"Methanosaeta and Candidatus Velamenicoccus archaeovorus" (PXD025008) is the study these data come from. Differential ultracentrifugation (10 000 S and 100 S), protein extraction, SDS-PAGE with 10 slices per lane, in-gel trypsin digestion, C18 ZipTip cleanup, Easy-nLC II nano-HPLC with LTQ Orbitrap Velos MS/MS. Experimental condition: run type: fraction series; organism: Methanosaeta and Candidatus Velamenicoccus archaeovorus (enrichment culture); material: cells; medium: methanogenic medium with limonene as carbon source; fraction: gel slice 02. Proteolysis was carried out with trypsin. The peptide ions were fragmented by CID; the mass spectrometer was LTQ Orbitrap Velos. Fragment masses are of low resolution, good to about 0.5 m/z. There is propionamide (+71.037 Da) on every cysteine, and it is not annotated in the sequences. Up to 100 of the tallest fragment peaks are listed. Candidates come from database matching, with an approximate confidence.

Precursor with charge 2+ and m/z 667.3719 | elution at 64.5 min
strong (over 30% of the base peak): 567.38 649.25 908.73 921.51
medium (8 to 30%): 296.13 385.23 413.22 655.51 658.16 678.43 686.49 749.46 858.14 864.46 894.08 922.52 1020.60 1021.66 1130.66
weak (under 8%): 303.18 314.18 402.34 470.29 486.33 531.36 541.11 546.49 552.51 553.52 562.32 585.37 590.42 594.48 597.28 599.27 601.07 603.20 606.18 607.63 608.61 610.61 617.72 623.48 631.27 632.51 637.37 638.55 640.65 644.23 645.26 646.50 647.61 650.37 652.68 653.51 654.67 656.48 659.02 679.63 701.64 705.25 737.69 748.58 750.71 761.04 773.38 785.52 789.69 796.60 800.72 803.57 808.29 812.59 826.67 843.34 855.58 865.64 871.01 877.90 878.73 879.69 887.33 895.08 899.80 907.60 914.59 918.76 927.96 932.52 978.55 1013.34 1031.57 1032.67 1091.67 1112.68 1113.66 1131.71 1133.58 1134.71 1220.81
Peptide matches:
- LSLVGDAFEVVGK | almost certain, 99%
Modifications: none; Elemental formula: C61H100N14O19; Mass error: +0.2 ppm; Share of listed intensity explained: 50%; Cleavages seen: 10 of 12; Neutral mass: 1332.729 Da; Stretches of unproven order: L1-S2, G12-K13
Annotation:
- 303.18: y3
- 402.34: y4
- 531.36: y5
- 678.43: y6
- 749.46: y7
- 864.46: y8
- 921.51: y9
- 1020.60: y10
- 1133.58: y11
- 314.18: b3
- 413.22: b4
- 470.29: b5
- 585.37: b6
- 932.52: b9
- 1031.57: b10
- 1130.66: b11
- 296.13: b3-H2O
- 785.52: b8-H2O
- 914.59: b9-H2O
- 1112.68: b11-H2O
- 385.23: y4-NH3 or a4
- 567.38: y11^2 or b6-H2O
- 658.16: p-H2O^2
- 865.64: y8+i
- 922.52: y9+i
- 1021.66: y10+i
- 1032.67: b10+i
- 1113.66: b11-H2O+i
- 1131.71: b11+i
- 1134.71: y11+i